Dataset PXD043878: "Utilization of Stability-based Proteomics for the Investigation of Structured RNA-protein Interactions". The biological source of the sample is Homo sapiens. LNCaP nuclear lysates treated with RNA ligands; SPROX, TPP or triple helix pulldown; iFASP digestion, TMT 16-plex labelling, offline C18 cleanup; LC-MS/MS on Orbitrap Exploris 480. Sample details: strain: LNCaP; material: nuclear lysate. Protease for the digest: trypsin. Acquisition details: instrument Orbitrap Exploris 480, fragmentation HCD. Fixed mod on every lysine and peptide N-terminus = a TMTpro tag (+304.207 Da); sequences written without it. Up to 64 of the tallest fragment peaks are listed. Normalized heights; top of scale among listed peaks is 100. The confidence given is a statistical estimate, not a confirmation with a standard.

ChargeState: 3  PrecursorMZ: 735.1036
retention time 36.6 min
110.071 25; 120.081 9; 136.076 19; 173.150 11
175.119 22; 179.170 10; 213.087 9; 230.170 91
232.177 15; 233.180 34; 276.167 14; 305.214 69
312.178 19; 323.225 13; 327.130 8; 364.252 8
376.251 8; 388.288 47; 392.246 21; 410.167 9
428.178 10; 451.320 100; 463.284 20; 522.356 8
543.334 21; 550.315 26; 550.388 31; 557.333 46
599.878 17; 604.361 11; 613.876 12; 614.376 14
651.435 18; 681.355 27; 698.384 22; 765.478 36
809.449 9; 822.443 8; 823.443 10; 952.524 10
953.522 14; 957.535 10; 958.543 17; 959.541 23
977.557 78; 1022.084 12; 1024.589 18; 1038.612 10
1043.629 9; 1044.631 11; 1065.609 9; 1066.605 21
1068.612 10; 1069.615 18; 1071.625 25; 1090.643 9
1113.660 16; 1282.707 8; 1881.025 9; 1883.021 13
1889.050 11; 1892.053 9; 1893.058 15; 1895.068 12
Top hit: SASMKLPDNTVK
Probability: 99%
Lower-ranked matches: -
Modified residues: only the fixed ones
Monoisotopic mass: 2202.2864 Da
Explained intensity: 44%
Bond coverage: 10 of 11
Protein: Ladinin-1 (LAD1, O00515)
Location: 392-403
Protein's organism: Homo sapiens
Precursor neutral mass: 2202.289 Da
Residues whose order the peaks leave open: P7-D8
Fragment ions: 451.320: y1 | 550.388: y2 | 651.435: y3 | 765.478: y4 | 977.557: y6 | 1090.643: y7 | 392.246: b1 | 463.284: b2 | 550.315: b3 | 681.355: b4 | 1113.660: b5 | 557.333: b5^2 | 613.876: b6^2 | 959.541: y6-H2O | 364.252: a1 | 327.130: internal PDN | 428.178: internal PDNT | 305.214: whole tag | 614.376: b6^2 isotope